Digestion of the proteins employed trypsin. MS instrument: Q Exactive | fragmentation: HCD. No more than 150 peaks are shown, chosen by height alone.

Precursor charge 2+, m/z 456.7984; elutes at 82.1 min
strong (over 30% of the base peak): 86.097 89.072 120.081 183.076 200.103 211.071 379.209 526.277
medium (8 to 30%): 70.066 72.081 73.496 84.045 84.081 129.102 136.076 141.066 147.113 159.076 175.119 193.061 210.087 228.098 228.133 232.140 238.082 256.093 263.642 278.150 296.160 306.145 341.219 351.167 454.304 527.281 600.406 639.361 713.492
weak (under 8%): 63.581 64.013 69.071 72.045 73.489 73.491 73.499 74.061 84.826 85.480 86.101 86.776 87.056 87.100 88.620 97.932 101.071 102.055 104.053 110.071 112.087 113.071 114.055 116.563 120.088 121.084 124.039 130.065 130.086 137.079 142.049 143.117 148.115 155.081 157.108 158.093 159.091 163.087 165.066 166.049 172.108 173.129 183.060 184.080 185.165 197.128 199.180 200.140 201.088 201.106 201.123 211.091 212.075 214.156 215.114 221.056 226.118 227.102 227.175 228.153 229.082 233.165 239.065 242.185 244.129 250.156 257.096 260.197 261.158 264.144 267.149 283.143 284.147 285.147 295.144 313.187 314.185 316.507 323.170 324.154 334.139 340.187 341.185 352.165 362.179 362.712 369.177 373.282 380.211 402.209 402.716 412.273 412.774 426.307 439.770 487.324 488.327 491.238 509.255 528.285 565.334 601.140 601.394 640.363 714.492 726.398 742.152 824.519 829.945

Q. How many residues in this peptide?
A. 8 residues in total.

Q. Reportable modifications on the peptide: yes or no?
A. No, nothing to report.

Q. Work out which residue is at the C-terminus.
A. The residue is lysine (K).

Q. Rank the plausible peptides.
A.
  QALLNIIK (95%)

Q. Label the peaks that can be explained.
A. [(84.045, "Imm-Q-NH3"), (84.081, "Imm-K-NH3"), (86.097, "Imm-L/I"), (87.056, "Imm-N"), (101.071, "a(1)"), (129.102, "y(1)-H2O"), (130.086, "y(1)-NH3"), (147.113, "y(1)"), (148.115, "y(1)+i"), (172.108, "a(2)"), (183.076, "b(2)-NH3"), (184.080, "b(2)-NH3+i"), (200.103, "b(2)"), (201.106, "b(2)+i"), (242.185, "y(2)-H2O"), (260.197, "y(2)"), (296.160, "b(3)-NH3"), (313.187, "b(3)"), (341.219, "LLN internal"), (373.282, "y(3)"), (454.304, "LLNI internal"), (487.324, "y(4)"), (488.327, "y(4)+i"), (600.406, "y(5)"), (713.492, "y(6)"), (714.492, "y(6)+i")]

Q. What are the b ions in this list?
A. b2 and b3.

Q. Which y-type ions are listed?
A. y1, y2, y3, y4, y5 and y6.

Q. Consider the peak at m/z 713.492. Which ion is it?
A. The signal at m/z 713.492 is annotated y(6): the last 6 residues (LLNIIK), charge 1+.